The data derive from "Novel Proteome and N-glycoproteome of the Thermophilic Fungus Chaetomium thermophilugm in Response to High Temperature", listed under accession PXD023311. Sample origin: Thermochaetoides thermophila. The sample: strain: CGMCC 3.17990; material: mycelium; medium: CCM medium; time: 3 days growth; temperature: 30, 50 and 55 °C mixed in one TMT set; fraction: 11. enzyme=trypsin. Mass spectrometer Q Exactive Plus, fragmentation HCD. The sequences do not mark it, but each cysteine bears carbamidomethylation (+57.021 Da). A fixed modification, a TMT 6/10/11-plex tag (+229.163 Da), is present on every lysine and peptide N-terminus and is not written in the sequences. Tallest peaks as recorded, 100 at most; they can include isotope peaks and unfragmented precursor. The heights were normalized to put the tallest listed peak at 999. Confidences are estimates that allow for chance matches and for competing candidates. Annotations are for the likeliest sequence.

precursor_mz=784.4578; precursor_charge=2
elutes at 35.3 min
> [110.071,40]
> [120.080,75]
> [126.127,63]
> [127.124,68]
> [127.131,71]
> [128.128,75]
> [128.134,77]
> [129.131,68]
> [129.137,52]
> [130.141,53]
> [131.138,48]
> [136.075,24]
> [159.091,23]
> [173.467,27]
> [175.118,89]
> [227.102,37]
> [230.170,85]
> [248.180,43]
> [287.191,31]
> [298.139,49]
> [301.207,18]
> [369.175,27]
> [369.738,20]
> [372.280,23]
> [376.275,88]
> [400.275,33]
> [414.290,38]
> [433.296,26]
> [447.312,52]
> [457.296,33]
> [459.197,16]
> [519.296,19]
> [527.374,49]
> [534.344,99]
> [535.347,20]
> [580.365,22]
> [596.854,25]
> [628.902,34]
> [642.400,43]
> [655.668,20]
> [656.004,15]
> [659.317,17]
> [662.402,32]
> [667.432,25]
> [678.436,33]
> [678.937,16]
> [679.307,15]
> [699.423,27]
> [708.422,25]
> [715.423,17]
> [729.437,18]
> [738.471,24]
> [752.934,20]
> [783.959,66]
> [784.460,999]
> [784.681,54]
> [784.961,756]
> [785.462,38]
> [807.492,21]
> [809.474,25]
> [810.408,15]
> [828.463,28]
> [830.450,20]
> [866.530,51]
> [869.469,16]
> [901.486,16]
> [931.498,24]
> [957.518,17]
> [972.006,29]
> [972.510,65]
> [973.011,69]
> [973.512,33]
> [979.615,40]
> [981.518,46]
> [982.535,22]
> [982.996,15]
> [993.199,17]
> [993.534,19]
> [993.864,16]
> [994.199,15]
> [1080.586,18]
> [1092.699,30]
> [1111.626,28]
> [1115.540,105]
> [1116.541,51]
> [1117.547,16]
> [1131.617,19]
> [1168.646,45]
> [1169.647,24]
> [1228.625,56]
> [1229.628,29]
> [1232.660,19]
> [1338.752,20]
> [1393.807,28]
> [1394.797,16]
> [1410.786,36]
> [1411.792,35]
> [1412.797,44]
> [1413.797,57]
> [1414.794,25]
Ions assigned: y1 at 175.12 | y6 at 830.45 | y7 at 901.49 | y9 at 1111.63 | y10 at 1168.65 | b1 at 287.19 | b2 at 400.28 | b3 at 457.30 | b5 at 667.43 | b6 at 738.47 | b7 at 866.53 | b8 at 979.62 | b9 at 1092.70 | b11 at 1393.81 | y3-NH3 at 459.20 | a2 at 372.28 | prec(2+) at 784.46 | W immonium at 159.09 | cleaved tag at 230.17 | reporter ion at 126.13 | reporter ion at 127.12 | reporter ion at 127.13 | reporter ion at 128.13 | reporter ion at 128.13 | reporter ion at 129.13 | reporter ion at 129.14 | reporter ion at 130.14 | reporter ion at 131.14 | prec(2+) iso1 at 784.96 | prec(2+) iso2 at 785.46 | y10 iso1 at 1169.65
Match: GLGPLAQLIWDR [0.99]
Elemental formula: C70[13C]4H119N18[15N]O18; Precursor mass error: -4.8 ppm; Matched intensity: 57%; Backbone bonds with an ion: 9 of 11; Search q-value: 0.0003; Protein: Citrate synthase (CTHT_0010810, G0S0Q0); Position in protein: 438-449; Protein's organism: Chaetomium thermophilum; Precursor neutral mass: 1566.901 Da; Residues whose order the peaks leave open: P4-L5, W10-D11